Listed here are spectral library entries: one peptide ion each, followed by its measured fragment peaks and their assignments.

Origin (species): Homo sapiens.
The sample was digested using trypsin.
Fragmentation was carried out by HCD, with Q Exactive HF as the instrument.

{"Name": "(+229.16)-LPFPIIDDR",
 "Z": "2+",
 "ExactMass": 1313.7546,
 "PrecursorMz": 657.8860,
 "mzs": [110.072, 112.087, 115.087, 116.071, 120.081, 136.076, 158.056, 158.092, 159.092, 173.150, 175.119, 176.160, 183.149, 186.153, 188.160, 199.108, 208.506, 211.144, 213.087, 217.134, 229.167, 229.186, 230.170, 230.176, 245.128, 248.181, 255.109, 273.119, 290.146, 315.259, 324.228, 342.181, 343.254, 365.238, 376.276, 384.296, 388.146, 405.173, 427.270, 439.255, 440.307, 444.266, 455.265, 501.230, 518.257, 554.282, 559.381, 587.376, 614.298, 616.351, 668.361, 672.384, 703.383, 711.366, 728.393, 729.435, 769.517, 797.512, 875.462, 943.531, 972.515, 1085.600, 1157.636, 1160.643],
 "intensities": [113, 19, 27, 40, 61, 58, 27, 68, 35, 55, 429, 32, 151, 55, 46, 21, 23, 157, 19, 91, 40, 25, 1000, 88, 112, 40, 20, 74, 481, 276, 38, 50, 254, 28, 79, 39, 27, 21, 21, 70, 33, 19, 44, 24, 25, 37, 42, 172, 21, 26, 21, 28, 22, 25, 90, 25, 23, 29, 21, 26, 222, 28, 33, 52],
 "label": ["", "R-NH3 immonium", "", "", "F immonium", "", "", "y1-NH3", "", "", "y1", "", "internal-PI-CO", "", "", "", "", "internal-PI", "", "internal-PF-CO", "", "", "cleaved tag", "", "internal-PF", "", "", "y2-NH3", "y2", "a1", "internal-PII", "internal-PFP", "b1", "", "", "", "y3-NH3", "y3", "", "internal-PIID", "b2", "", "internal-PFPI", "y4-NH3", "y4", "internal-PIIDD", "a3", "b3", "", "", "", "", "", "y6-NH3", "y6", "", "a5", "b5", "y7", "", "y8", "", "", ""]}
How sure: high, 99%